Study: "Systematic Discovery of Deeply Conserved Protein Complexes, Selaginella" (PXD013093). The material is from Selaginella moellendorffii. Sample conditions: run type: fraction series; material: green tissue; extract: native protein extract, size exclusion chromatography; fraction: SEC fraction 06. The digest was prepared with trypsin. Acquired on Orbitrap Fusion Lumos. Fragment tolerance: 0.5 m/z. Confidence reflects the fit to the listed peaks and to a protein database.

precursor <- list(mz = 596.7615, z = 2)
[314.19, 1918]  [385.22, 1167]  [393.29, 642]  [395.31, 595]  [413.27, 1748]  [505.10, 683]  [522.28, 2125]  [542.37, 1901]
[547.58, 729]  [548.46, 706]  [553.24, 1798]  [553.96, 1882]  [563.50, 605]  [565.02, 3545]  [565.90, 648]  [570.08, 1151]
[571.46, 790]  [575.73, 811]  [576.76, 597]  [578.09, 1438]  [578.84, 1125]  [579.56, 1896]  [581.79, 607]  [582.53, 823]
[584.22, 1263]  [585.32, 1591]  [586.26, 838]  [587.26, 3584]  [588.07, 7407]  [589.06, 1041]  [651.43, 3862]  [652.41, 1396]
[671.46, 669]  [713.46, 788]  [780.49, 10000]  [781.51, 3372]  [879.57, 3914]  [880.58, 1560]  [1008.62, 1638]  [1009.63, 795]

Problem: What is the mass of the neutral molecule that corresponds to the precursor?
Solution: 1191.508 Da. Working: subtract the proton mass 1.00728 from the m/z, then multiply by 2.

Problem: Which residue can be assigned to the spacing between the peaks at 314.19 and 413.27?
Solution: The residue matching the gap of 99.08 is valine (V), residue mass 99.07.

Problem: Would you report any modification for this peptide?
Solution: Yes. Reportable: oxidation on M8.

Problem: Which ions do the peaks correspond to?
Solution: 393.29 [y3]; 522.28 [y4]; 651.43 [y5]; 780.49 [y6]; 879.57 [y7]; 1008.62 [y8]; 553.24 [y9(2+)]; 314.19 [b3]; 413.27 [b4]; 542.37 [b5]; 671.46 [b6]; 395.31 [b4-H2O]; 385.22 [a4]; 588.07 [parent-H2O(2+)]; 652.41 [y5 M+1]; 781.51 [y6 M+1]; 880.58 [y7 M+1]; 1009.63 [y8 M+1]

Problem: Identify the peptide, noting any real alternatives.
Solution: SPEVEEEM[+15.9949]AR (high)

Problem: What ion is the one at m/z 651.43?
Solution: Peak m/z 651.43 -> y5: the last 5 residues (EEMAR), charge 1+.